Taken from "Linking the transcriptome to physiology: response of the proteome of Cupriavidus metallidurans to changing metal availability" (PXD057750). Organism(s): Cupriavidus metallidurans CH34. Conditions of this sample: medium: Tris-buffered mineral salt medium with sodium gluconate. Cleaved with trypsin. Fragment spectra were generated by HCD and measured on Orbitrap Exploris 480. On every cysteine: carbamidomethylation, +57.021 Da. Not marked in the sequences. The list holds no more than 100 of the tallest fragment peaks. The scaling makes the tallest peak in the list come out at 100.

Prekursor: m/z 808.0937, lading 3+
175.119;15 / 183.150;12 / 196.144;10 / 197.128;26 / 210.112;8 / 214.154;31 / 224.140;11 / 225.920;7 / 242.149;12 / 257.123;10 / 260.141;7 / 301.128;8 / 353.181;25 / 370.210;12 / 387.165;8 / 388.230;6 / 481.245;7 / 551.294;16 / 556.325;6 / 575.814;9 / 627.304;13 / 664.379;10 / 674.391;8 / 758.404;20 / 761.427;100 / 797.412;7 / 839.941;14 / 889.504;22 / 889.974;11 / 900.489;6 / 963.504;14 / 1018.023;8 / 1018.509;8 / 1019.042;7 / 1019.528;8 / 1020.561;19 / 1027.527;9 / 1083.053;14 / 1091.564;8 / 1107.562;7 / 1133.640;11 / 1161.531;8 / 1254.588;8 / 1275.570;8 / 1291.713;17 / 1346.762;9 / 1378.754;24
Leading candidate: QLQQFVYHSGTLMKPIYAAAR
Estimated probability: 0.99
Elemental formula: C111H172N30O29S | Monoisotopic mass: 2421.2627 Da | Precursor error: -1.4 ppm | Share of listed intensity explained: 61% | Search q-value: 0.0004 | Source protein: Fused malic enzyme oxidoreductase phosphotransacetylase (maeB1, Q1LIV8) | Location: 521-541 | Order not shown by the fragments: Q1-L2, Q4-V6, G10-T11, M13-K14
Ion assignments: y1 = 175.12, y4 = 388.23, y5 = 551.29, y6 = 664.38, y7 = 761.43, y9 = 1020.56, y10 = 1133.64, y12 = 1291.71, y13 = 1378.75, y14(2+) = 758.40, y15(2+) = 839.94, b2 = 242.15, b3 = 370.21, b17(2+) = 1018.02, y18-NH3(2+) = 1018.51, b2-H2O = 224.14, b3-NH3 = 353.18, b4-NH3 = 481.25, a2 = 214.15, internal QQ = 257.12, internal MK = 260.14, internal YH = 301.13